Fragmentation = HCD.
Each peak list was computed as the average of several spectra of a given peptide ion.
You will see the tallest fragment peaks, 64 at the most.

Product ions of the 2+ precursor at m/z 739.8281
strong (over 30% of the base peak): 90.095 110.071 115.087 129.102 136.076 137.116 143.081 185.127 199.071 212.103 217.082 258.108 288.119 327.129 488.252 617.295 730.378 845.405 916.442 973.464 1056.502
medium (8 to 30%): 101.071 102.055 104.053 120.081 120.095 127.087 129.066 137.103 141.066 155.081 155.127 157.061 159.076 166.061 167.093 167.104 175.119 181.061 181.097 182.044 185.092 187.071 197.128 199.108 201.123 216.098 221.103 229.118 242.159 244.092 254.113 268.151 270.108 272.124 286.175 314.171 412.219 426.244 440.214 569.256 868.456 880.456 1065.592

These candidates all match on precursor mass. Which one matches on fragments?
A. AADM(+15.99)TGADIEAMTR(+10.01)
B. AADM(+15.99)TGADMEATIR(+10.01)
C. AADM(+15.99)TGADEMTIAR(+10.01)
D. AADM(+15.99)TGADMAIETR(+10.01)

A - AADM(+15.99)TGADIEAMTR(+10.01).

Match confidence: firm, 99%
Annotated peaks:
ion	m/z
y1	185.127
y2	286.175
y4	488.252
y5	617.295
y6	730.378
y7	845.405
y8	916.442
y9	973.464
b2	143.081
b3	258.108
y10-H2O	1056.502
a2	115.087
int. GAD	244.092
int. IEA	314.171
Imm-E	102.055
Imm-M	104.053